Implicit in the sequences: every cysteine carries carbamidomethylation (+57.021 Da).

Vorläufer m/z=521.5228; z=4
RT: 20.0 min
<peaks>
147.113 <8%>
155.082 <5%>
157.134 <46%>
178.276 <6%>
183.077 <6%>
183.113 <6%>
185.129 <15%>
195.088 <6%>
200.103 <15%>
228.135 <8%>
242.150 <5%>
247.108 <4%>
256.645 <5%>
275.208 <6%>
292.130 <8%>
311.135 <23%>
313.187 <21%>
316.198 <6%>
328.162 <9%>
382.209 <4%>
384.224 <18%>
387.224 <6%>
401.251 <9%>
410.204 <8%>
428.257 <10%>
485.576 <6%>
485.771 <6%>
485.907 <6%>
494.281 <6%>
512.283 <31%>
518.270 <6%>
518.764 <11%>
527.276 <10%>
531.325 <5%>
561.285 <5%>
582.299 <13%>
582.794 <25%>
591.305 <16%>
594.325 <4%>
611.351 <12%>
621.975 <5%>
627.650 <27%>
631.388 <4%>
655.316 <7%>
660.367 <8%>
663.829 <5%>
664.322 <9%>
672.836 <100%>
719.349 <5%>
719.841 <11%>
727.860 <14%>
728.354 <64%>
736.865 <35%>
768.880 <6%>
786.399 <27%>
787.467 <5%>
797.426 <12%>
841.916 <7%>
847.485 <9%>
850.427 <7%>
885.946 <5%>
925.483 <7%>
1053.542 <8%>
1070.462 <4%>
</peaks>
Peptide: ALQAQVQYQQQHEQQKK 99%
Molecular formula: C89H143N29O29
Error: +0.7 ppm
Explained intensity: 73%
Backbone bonds with an ion: 14 of 16
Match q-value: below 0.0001
Protein match: Spindle assembly abnormal protein 6 homolog (SASS6, Q6UVJ0)
Protein's organism: Homo sapiens
Precursor neutral mass: 2082.062 Da
Peak labels: 147.11 is y1 | 157.13 is a2 | 185.13 is b2 | 200.10 is internal-QA | 228.14 is internal-QV | 242.15 is internal-LQ | 275.21 is y2 | 292.13 is internal-QY | 313.19 is b3 | 328.16 is internal-QAQ | 384.22 is b4 | 512.28 is b5 | 518.27 is y8-H2O++ | 518.76 is y8-NH3++ | 527.28 is y8++ | 531.33 is y4 | 582.30 is y9-H2O++ | 582.79 is y9-NH3++ | 591.31 is y9++ | 594.33 is b6-NH3 | 611.35 is b6 | 660.37 is y5 | 663.83 is y10-H2O++ | 664.32 is y10-NH3++ | 672.84 is y10++ | 727.86 is y11-H2O++ | 728.35 is y11-NH3++ | 736.87 is y11++ | 786.40 is y12++ | 797.43 is y6 | 841.92 is y13-NH3++ | 850.43 is y13++ | 885.95 is y14++ | 925.48 is y7 | 1053.54 is y8

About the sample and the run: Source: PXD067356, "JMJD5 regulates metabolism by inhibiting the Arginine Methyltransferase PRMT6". Species listed for the study: Homo sapiens and Mus musculus. Sample conditions: genotype: JMJD5 wild type. The peptides result from digestion with trypsin. Fragmentation was carried out by HCD, with Orbitrap Fusion Lumos as the instrument.